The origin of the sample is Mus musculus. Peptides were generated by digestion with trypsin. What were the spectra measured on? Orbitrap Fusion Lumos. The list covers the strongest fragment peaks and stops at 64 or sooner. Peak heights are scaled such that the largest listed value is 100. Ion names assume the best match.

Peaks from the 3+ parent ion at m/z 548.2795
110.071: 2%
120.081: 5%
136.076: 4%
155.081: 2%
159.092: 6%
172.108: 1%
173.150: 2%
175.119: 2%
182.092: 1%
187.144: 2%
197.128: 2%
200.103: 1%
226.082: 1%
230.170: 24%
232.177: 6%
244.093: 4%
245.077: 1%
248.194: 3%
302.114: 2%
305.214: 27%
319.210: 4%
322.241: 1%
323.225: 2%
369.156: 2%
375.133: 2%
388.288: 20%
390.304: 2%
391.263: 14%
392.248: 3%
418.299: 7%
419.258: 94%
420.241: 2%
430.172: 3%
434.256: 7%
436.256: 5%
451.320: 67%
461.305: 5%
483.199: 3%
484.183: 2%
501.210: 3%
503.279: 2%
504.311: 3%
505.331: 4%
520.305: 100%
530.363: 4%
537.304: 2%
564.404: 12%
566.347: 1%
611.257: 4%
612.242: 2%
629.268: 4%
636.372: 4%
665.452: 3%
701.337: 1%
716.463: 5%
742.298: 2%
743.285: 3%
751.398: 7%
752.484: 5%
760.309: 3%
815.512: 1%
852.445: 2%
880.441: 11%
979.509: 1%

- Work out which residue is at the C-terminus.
  Lysine, K.

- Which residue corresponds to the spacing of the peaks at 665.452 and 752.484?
  Gap 87.032: serine (S), residue mass 87.032.

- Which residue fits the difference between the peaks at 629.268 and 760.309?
  Observed difference: 131.041. Matching residue: methionine (M). Residue mass: 131.040.

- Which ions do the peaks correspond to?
  y1 +K[TMTpro] = 451.320 | y2 +L = 564.404 | y3 +T = 665.452 | y4 +S = 752.484 | b2 +QA = 200.103 | b4 +WD = 501.210 | b5 +Q = 629.268 | b6 +M = 760.309 | b2-H2O = 182.092 | b3-NH3 = 369.156 | b4-H2O = 483.199 | b4-NH3 = 484.183 | b5-H2O = 611.257 | b5-NH3 = 612.242 | b6-H2O = 742.298 | b6-NH3 = 743.285 | a2 = 172.108 | DQM internal = 375.133 | WDQ internal = 430.172 | imm W = 159.092 | intact tag = 305.214

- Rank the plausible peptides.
  #1 QAWDQMMSTLK[TMTpro] 0.99

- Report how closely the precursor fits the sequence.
  Calculated m/z: 548.2799; error: -0.8 ppm.